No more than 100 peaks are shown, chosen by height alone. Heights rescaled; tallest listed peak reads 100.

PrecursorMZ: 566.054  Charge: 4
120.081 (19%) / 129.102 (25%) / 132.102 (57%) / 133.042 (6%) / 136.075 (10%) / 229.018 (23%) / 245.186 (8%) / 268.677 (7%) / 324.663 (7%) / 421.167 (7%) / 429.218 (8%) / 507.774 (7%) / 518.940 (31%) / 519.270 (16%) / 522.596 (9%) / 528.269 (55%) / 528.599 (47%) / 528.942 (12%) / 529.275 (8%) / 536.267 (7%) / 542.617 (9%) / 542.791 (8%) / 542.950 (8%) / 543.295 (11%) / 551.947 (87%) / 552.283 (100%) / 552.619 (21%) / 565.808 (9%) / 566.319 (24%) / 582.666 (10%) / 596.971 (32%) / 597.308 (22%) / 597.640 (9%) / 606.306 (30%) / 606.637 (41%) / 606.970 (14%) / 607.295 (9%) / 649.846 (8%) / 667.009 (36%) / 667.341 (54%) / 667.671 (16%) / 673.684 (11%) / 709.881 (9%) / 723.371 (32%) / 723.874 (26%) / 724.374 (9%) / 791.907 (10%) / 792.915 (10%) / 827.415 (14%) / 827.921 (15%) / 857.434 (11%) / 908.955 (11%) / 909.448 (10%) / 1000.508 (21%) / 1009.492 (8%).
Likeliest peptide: KEREENVKADVFHAYLSLL
Conf.: almost certain, 99%
PTMs: none
Calculated monoisotopic mass: 2260.1852 Da
Explained intensity: 58%
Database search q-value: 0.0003
Source protein: Cullin-associated NEDD8-dissociated protein 1 (CAND1, Q86VP6)
Location: 384-402
Organism: Homo sapiens
Measured neutral mass: 2260.187 Da
Stretches of unproven order: K1-E4, E5-A9, D10-V11, L16-S17
Assigned peaks: 120.081 Imm-F | 132.102 y1 | 136.075 Imm-Y | 245.186 y2 | 528.269 b13^3 | 528.599 b13^3 isotope | 542.791 b9^2 | 543.295 b4 | 551.947 b14^3 | 552.283 b14^3 isotope | 552.619 b14^3 2nd isotope | 606.306 b15^3 | 606.637 b15^3 isotope | 606.970 b15^3 2nd isotope | 649.846 b11^2 | 723.371 b12^2 | 723.874 b12^2 isotope | 724.374 b12^2 2nd isotope | 791.907 b13^2 | 827.415 b14^2 | 827.921 b14^2 isotope | 908.955 b15^2 | 1000.508 b17-NH3^2

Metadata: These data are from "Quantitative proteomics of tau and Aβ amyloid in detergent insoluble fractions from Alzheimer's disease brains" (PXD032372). The sample derives from Homo sapiens. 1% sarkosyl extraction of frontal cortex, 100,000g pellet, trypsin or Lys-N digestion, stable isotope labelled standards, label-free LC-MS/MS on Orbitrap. Experimental condition: material: frontal cortex; clinical group: Alzheimer's disease. The digest was prepared with Lys-N. Data were collected with HCD fragmentation on Orbitrap Eclipse.